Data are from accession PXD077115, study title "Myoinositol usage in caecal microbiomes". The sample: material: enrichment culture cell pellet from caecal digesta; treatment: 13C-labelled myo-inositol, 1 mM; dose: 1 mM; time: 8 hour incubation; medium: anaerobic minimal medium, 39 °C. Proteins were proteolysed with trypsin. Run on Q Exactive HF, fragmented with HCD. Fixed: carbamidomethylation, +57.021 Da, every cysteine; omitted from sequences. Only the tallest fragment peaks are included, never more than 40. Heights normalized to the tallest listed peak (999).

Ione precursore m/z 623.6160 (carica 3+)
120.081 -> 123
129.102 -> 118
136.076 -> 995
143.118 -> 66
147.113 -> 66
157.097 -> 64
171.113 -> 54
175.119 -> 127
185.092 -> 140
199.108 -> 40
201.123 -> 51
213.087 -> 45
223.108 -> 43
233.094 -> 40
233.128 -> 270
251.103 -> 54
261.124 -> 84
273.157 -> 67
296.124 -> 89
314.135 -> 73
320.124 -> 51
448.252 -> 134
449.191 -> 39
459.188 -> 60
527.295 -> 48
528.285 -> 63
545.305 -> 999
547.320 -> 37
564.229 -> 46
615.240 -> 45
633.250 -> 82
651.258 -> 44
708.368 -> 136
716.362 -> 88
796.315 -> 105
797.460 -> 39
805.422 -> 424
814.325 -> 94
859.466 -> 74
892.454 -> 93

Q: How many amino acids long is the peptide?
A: Length: 16 residues.

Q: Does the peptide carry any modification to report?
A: No reportable modification.

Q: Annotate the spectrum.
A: 136.076 is imm(Y), 171.113 is int PT-CO, 175.119 is y1, 185.092 is a2, 199.108 is int PT, 213.087 is b2, 223.108 is int YS-CO, 233.094 is int YS-H2O, 233.128 is int PY-CO, 251.103 is int YS, 261.124 is int PY, 273.157 is y5²⁺, 296.124 is b3-H2O, 314.135 is b3, 448.252 is y4, 459.188 is b4-H2O, 527.295 is y5-H2O, 545.305 is y5, 564.229 is b5, 633.250 is b6-H2O, 651.258 is b6, 708.368 is y6, 796.315 is b7-H2O, 805.422 is y7, 814.325 is b7, 892.454 is y8

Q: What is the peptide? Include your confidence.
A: DPTYSSYYSPYPSVSR, 99%

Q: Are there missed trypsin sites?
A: No.